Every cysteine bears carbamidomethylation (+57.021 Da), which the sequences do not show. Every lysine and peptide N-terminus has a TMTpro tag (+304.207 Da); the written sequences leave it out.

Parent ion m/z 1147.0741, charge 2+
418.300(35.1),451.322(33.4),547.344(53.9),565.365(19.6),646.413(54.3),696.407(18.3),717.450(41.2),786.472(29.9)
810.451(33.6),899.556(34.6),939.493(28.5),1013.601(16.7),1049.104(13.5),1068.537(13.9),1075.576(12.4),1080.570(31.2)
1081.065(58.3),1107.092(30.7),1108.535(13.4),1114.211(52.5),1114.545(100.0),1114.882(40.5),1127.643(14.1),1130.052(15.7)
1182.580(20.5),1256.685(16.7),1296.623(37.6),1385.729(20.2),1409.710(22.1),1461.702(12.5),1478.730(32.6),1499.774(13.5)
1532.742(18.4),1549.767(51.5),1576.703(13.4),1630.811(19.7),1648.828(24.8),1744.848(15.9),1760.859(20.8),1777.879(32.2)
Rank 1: IEVAS[Phospho]LNNEENMNK (0.99)
Modifications: phosphorylation on S5 | Elemental formula: C81[13C]14H160N21[15N]4O35PS | Share of listed intensity explained: 64% | From protein: Eukaryotic translation initiation factor 2-alpha kinase PK4 (PK4, C6KTB8) | Residues: 933-946 | Species: Plasmodium falciparum | Residues the ladder does not order: none
Fragment ions: 646.413 -> b3, 547.344 -> b2, 1549.767 -> y11-H3PO4, 717.450 -> b4, 1296.623 -> y8, 418.300 -> b1, 899.556 -> b6-H3PO4, 810.451 -> y4, 451.322 -> y1, 1478.730 -> y10-H3PO4, 1777.879 -> y13-H3PO4, 786.472 -> b5-H3PO4, 939.493 -> y5, 1648.828 -> y12-H3PO4, 1409.710 -> y9, 1182.580 -> y7, 1385.729 -> b10-H3PO4, 1630.811 -> b12-H3PO4, 565.365 -> y2, 696.407 -> y3, 1256.685 -> b9-H3PO4, 1013.601 -> b7-H3PO4, 1744.848 -> b13-H3PO4, 1127.643 -> b8-H3PO4, 1068.537 -> y6, 1499.774 -> b11-H3PO4, 1576.703 -> y10

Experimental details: The biological material was derived from Plasmodium falciparum 3D7. Saponin-lysed schizonts, urea extraction, LysC/trypsin digestion, TMTpro 18-plex labelling, SMOAC (TiO2 and Fe-NTA) phosphopeptide enrichment, high-pH reversed-phase fractionation; nanoLC on 50 cm EASY-Spray column, Orbitrap DDA with HCD MS2 and SPS MS3. Sample details: strain: 3D7; material: schizonts; treatment: compound 2 for 2 h then washout for 15 min; extract: phosphopeptides (SMOAC TiO2 and Fe-NTA), high pH reversed-phase fraction; tmt mix: PKG-GFP control, pkg T695A and pkg T695E lines (rapamycin treated), 3 biological x 2 technical replicates; fraction: 4. Proteins were cut into peptides with trypsin. Instrument and fragmentation method: Orbitrap Eclipse, CID.